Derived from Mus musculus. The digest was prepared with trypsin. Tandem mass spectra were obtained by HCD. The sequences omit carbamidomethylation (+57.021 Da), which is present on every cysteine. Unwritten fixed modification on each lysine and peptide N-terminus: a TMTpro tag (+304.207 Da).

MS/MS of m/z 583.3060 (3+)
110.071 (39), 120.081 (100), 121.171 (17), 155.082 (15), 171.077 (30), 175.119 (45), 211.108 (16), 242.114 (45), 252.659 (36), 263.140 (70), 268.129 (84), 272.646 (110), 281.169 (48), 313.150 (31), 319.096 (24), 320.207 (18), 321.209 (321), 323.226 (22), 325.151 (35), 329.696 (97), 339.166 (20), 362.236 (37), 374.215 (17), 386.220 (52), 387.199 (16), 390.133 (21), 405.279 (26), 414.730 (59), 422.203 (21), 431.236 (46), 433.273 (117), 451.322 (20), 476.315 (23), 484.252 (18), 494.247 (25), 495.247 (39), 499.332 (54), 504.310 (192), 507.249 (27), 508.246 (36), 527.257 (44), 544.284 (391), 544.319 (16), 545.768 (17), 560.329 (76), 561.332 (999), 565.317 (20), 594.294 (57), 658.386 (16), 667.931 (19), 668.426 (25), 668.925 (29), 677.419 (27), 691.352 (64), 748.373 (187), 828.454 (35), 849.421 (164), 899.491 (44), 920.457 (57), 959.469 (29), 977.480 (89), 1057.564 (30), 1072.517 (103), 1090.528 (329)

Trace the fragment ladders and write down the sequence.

From precursor m/z 583.3060 and charge 3+, the neutral mass comes to 1746.896 Da.

In the y series, reading runs from the C-terminus and begins at water plus a proton (19.018):
y1 175.119: +156.101 = R
y ion 374.215: +199.096 = a gap (could be A + Q, in either order)
y ion 431.236: +57.021 = G
y ion 544.284: +113.048 = P(+15.99)
y ion 691.352: +147.068 = F
y ion 748.373: +57.021 = G
y ion 849.421: +101.048 = T
y ion 920.457: +71.036 = A
y ion 977.480: +57.023 = G
y ion 1090.528: +113.048 = P(+15.99)
MH+ - last y ion: 657.38 = a stretch that the mass alone does not identify

In the b series, reading runs from the N-terminus and begins at a proton (1.007):
b1 362.236: +361.229 = G with the terminal +304.21
b2 433.273: +71.037 = A
b3 504.310: +71.037 = A
b4 561.332: +57.022 = G
b5 658.386: +97.054 = P
b ion 828.454: +170.068 = a stretch that the mass alone does not identify
b ion 899.491: +71.037 = A
b ion 1057.564: +158.073 = a gap (could be A + S, or G + T, in either order)

Sequence with mass gaps: GAAGPP(+15.99)GATGFP(+15.99)G{199.096}R.

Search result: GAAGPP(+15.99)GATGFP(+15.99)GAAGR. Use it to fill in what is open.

199.096 Da is AAG, whose residues add up to 199.096.
Whole peptide: calculated 1746.897 Da, measured 1746.896.

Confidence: fairly high
Fragment annotation: immonium F = 120.08, int(GP) = 155.08, int(P(+15.99)G) = 171.08, y(1) = 175.12, int(PP(+15.99)) = 211.11, int(P(+15.99)GA) = 242.11, int(GPP(+15.99)) = 268.13, y(6)++ = 272.65, int(P(+15.99)GAA) = 313.15, int(GPP(+15.99)G) = 325.15, int(AGPP(+15.99)) = 339.17, b(1) = 362.24, y(4) = 374.22, a(2) = 405.28, y(5) = 431.24, b(2) = 433.27, a(3) = 476.32, b(3) = 504.31, y(6)-NH3 = 527.26, y(6) = 544.28, y(12)++ = 545.77, b(4) = 561.33, y(13)++ = 594.29, b(5) = 658.39, y(7) = 691.35, y(8) = 748.37, b(7) = 828.45, y(9) = 849.42, b(8) = 899.49, y(10) = 920.46, y(11)-H2O = 959.47, y(11) = 977.48, b(10) = 1057.56, y(12)-H2O = 1072.52, y(12) = 1090.53